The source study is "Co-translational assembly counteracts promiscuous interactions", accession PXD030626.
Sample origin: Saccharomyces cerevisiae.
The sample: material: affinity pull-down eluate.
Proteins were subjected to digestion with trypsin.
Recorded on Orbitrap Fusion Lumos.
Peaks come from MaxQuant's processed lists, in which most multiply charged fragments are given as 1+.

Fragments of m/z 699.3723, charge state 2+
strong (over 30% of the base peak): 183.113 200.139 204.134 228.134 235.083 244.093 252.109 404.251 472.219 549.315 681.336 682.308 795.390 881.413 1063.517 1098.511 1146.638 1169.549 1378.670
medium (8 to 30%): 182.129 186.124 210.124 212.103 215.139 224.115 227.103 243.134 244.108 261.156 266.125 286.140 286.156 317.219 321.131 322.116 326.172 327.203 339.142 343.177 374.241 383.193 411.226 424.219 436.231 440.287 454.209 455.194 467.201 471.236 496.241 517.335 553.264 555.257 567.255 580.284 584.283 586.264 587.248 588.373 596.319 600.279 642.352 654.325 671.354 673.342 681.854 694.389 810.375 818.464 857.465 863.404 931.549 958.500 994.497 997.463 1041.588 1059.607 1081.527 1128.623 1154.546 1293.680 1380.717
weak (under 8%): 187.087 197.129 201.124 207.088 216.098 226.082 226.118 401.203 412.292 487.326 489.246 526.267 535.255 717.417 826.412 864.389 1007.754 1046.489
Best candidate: NHSQLTEALSLGK (very strong)
PTMs: none | Molecular formula: C59H100N18O21 | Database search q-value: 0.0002 | Precursor neutral mass: 1396.730 Da
Ions assigned:
mz,ion
186.124,y2-H2O
204.134,y2
224.115,a2
235.083,b2-NH3
252.109,b2
317.219,y3
321.131,b3-H2O
322.116,b3-NH3
339.142,b3
401.203,internal EALS
404.251,y4
467.201,b4
517.335,y5
580.284,b5
588.373,y6
642.352,y12(2+)
681.336,b6
717.417,y7
810.375,b7
818.464,y8
863.404,b8-H2O
864.389,b8-NH3
881.413,b8
931.549,y9
994.497,b9
1041.588,y10-H2O
1059.607,y10
1063.517,b10-H2O
1081.527,b10
1128.623,y11-H2O
1146.638,y11